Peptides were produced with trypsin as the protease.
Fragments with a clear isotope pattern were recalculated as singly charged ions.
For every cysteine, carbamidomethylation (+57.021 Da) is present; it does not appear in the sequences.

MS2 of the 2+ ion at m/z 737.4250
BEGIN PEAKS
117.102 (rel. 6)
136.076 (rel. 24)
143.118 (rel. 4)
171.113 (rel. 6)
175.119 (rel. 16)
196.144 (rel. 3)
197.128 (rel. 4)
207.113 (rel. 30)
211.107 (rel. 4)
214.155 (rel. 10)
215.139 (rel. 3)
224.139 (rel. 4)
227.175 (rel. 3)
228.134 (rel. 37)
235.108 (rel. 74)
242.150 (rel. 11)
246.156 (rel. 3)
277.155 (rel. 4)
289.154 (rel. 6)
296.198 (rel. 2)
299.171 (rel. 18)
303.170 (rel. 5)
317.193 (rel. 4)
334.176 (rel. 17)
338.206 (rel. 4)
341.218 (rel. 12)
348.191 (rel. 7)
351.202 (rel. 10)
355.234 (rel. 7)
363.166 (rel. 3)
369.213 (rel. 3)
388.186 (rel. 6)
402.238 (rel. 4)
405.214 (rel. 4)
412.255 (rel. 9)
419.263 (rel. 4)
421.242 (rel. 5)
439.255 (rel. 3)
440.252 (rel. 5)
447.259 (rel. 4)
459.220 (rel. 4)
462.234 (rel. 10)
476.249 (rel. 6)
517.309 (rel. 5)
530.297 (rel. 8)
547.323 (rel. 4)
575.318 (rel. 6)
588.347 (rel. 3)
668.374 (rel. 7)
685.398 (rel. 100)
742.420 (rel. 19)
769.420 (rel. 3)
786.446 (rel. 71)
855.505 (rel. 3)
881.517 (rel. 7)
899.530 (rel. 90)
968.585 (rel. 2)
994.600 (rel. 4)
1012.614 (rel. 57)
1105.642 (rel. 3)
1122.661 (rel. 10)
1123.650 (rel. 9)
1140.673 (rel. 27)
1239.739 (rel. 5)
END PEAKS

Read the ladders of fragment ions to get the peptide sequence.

Since the precursor at m/z 737.4250 has charge 2+, its neutral mass is 1472.835 Da.

In the y series, reading runs from the C-terminus and begins at water plus a proton (19.018):
y1 175.119: +156.101 = R
y2 246.156: +71.037 = A
y3 317.193: +71.037 = A
y5 517.309: +200.116 = a gap that may be L/I + S, or T + V (this step gives no order)
y6 588.347: +71.038 = A
y7 685.398: +97.051 = P
y8 786.446: +101.048 = T
y9 899.530: +113.084 = L/I
y10 1012.614: +113.084 = L/I
y11 1140.673: +128.059 = Q
y12 1239.739: +99.066 = V
Mass difference, last y ion to MH+: 234.10 = a gap that may be A + Y, or F + S, or H + P (this step gives no order)

b series from the N-terminal end, starting value H+ (1.007):
b2 235.108: +234.101 = a gap that may be A + Y, or F + S, or H + P (this step gives no order)
b3 334.176: +99.068 = V
b4 462.234: +128.058 = Q
b5 575.318: +113.084 = L/I

Combined: [234.101 Da]VQLLTPA[200.116 Da]AAR. These steps give only the mass of each gap. I and L are not distinguished.

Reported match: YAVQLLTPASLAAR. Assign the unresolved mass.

234.101 = YA (calculated 234.100)
200.116 = SL (calculated 200.116)
Whole peptide: calculated 1472.835 Da, measured 1472.835.

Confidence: confident
Marked peaks:
Y immonium 136.076
internal AV-CO 143.118
internal AV 171.113
y1 175.119
internal LT-H2O 197.128
a2 207.113
internal QL-CO 214.155
internal LT 215.139
internal LL 227.175
internal VQ 228.134
b2 235.108
internal QL 242.150
y2 246.156
internal AVQ 299.171
y3 317.193
b3 334.176
internal VQL 341.218
internal QLL 355.234
internal PASL 369.213
internal AVQL 412.255
internal PASLA 440.252
b4 462.234
y5 517.309
a5 547.323
b5 575.318
y6 588.347
y7-NH3 668.374
y7 685.398
y8-NH3 769.420
y8 786.446
y9-H2O 881.517
y9 899.530
y10-H2O 994.600
y10 1012.614
y11-H2O 1122.661
y11-NH3 1123.650
y11 1140.673
y12 1239.739